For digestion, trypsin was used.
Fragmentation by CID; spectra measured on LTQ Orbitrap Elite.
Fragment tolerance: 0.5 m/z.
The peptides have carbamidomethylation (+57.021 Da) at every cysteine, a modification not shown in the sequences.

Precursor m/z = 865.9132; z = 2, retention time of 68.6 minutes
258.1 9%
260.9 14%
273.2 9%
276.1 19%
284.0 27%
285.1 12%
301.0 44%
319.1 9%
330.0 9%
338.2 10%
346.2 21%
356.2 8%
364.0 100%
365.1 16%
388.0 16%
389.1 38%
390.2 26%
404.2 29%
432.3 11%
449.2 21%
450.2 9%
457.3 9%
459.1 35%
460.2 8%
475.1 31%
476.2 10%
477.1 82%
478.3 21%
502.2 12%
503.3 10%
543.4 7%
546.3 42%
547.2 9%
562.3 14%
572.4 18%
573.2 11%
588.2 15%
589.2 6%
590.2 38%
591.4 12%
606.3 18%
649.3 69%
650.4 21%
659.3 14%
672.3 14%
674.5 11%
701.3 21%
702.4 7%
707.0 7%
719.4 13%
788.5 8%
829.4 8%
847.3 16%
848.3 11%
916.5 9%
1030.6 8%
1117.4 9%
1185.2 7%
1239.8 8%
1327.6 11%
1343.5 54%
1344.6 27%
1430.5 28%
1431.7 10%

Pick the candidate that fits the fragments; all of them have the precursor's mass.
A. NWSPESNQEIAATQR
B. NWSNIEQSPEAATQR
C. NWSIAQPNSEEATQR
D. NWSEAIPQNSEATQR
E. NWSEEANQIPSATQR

Answer: A
b and y ions matched in the spectrum: 17 for A, 11 for B, 9 for C, 12 for D and 11 for E.

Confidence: firm, 99%
Annotation:
404.2: y3 +TQR
475.1: y4 +A
546.3: y5 +A
659.3: y6 +I
788.5: y7 +E
916.5: y8 +Q
459.1: y8 2+
1030.6: y9 +N
1117.4: y10 +S
1343.5: y12 +PE
672.3: y12 2+
1430.5: y13 +S
301.0: b2 +NW
388.0: b3 +S
701.3: b6 +PES
1185.2: b10
1327.6: b12 +AA
707.0: y13-H2O 2+
284.0: b2-NH3
273.2: a2
457.3: y4-H2O or a4
476.2: y4 isotope
547.2: y5 isotope
702.4: b6 isotope
1344.6: y12 isotope
1431.7: y13 isotope